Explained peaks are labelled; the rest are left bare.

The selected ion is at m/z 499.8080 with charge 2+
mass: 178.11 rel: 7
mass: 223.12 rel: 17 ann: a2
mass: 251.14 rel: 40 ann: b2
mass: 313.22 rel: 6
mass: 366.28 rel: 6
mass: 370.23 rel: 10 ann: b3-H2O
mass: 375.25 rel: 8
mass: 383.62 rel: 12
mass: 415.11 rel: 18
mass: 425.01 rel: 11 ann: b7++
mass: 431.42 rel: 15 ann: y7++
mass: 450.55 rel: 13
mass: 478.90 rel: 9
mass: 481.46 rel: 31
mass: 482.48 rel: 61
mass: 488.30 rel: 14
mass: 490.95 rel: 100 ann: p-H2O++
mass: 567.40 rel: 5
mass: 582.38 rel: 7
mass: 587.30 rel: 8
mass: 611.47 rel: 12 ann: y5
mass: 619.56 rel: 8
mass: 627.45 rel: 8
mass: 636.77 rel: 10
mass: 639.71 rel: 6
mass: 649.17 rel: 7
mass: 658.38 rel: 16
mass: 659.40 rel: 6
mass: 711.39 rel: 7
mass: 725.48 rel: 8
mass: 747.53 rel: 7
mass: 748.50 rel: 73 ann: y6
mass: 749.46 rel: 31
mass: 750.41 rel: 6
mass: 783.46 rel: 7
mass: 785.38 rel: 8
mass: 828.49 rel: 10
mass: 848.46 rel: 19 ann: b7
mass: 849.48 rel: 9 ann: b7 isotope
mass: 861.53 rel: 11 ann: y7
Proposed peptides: {"HLHFTLVK(+4.03)": "99%"}
PTMs: a SILAC label on K8; Formula: C48H71[2H]4N13O10; Monoisotopic mass: 997.6011 Da; Share of listed intensity explained: 47%; Neutral mass: 997.601 Da

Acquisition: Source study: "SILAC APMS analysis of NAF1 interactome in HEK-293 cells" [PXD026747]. Sample source (organism): Homo sapiens. Sample details: strain: Flp-In T-REx 293; material: cells; time: 3 h induction. Proteolysis was carried out with trypsin. Which instrument? LTQ Orbitrap Elite. Fragment tolerance: 0.5 m/z.